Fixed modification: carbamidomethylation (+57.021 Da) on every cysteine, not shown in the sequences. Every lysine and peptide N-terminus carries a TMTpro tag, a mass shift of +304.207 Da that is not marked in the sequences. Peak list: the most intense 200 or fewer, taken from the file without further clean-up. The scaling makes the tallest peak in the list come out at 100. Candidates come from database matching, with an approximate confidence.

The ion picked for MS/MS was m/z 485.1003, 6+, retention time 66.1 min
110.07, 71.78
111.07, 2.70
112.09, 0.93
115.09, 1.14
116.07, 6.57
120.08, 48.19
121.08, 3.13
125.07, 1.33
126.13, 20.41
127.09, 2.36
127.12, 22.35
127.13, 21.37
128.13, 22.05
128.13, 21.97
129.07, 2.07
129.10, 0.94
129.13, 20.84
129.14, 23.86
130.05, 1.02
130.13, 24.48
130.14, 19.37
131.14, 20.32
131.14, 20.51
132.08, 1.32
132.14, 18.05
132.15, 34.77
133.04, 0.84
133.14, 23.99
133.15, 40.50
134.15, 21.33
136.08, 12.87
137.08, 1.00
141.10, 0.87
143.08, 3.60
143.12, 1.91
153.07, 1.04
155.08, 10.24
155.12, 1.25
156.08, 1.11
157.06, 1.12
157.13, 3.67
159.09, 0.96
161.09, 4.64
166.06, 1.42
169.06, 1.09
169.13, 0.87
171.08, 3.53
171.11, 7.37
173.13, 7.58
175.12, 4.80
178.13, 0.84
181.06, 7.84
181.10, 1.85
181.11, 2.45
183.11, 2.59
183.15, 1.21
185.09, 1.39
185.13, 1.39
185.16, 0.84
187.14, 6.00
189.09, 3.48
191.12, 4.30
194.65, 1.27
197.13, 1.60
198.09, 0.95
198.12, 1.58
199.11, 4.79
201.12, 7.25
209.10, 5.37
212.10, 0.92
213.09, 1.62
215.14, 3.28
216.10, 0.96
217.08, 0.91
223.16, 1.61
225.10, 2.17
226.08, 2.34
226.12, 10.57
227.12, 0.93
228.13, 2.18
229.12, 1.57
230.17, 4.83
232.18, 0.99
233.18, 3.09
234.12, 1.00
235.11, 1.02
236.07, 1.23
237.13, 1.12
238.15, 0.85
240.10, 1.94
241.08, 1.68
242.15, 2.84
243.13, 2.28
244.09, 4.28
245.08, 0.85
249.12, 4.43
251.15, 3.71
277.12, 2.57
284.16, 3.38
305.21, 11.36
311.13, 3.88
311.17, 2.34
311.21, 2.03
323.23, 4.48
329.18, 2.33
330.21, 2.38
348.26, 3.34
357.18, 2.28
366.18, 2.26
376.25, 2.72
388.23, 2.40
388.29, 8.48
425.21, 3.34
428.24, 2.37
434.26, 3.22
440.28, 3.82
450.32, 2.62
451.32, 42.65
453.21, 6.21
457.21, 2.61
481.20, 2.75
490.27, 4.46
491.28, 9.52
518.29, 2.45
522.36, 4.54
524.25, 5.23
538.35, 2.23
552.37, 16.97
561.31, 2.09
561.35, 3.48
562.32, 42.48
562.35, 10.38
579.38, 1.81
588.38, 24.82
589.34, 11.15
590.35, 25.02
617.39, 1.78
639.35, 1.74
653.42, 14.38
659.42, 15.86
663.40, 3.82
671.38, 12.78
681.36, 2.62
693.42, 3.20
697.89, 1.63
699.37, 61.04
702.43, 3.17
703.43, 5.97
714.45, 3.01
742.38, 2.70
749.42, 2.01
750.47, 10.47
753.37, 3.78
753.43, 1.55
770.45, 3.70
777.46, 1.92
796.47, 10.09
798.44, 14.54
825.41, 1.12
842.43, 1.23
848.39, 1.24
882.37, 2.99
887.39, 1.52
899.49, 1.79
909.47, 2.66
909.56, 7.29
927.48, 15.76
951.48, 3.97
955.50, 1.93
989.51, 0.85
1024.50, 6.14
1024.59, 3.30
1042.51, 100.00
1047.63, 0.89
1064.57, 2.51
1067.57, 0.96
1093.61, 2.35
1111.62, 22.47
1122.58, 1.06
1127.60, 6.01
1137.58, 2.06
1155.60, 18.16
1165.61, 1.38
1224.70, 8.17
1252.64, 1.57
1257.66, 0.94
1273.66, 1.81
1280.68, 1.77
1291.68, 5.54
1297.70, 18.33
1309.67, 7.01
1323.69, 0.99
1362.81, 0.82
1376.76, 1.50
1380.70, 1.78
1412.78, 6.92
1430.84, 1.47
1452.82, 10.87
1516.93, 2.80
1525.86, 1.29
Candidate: AADHVEDLPGALSTLSDLHAHK
Confidence: 99%
Mods: only the fixed ones; Precursor error: -0.3 ppm; Share of listed intensity explained: 70%; Bonds covered: 19 of 21; Precursor neutral mass: 2904.558 Da; Stretches of unproven order: A2-D3, S13-T14
Peaks accounted for:
1042.51 b7
110.07 imm H
699.37 b4
451.32 y1
562.32 b3
133.15 tag reporter
132.15 tag reporter
588.38 y2
130.13 tag reporter
133.14 tag reporter
129.14 tag reporter
1111.62 y7
127.12 tag reporter
128.13 tag reporter
128.13 tag reporter
127.13 tag reporter
134.15 tag reporter
129.13 tag reporter
131.14 tag reporter
126.13 tag reporter
131.14 tag reporter
130.14 tag reporter
1155.60 b8
132.14 tag reporter
659.42 y3
927.48 b6
798.44 b5
671.38 a4
305.21 intact tag
226.12 internal PGA
155.08 internal PG
796.47 y4
1224.70 y8
173.13 internal LS-CO
909.56 y5
201.12 internal LS
1309.67 b10
1412.78 y10
453.21 internal SDLH
1024.50 b7-H2O
1127.60 a8
187.14 internal TL-CO
209.10 internal HA
161.09 internal ST-CO
251.15 internal LH
770.45 a5
157.13 internal AL-CO
171.08 internal ST-H2O
189.09 internal ST
348.26 a1
1024.59 y6
215.14 internal TL
242.15 internal GAL
481.20 internal DHVE
376.25 b1
111.07 imm H 13C
909.47 b6-H2O
681.36 b4-H2O
183.11 internal LS-H2O
181.11 internal HA-CO
330.21 y3²⁺
127.09 internal PG-CO
1093.61 y7-H2O
329.18 internal GALS
366.18 internal HVE
129.07 internal GA
1137.58 b8-H2O
899.49 a6
1380.70 b11
697.89 y10-H2O²⁺
223.16 internal LH-CO
197.13 internal TL-H2O
1252.64 b9
229.12 internal VE
185.13 internal AL
1525.86 y11
237.13 internal HV
227.12 internal PGA 13C
217.08 internal ED-CO
245.08 internal ED

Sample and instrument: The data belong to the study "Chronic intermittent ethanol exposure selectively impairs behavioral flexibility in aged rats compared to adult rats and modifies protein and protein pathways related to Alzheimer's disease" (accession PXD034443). The biological source of the sample is Rattus norvegicus. Conditions of this sample: material: hippocampus; time: young adult (8 weeks old at start); tmt mix: ethanol gavage and water gavage rats; fraction: 24. Digestion enzyme: trypsin. Spectra were acquired on Q Exactive HF.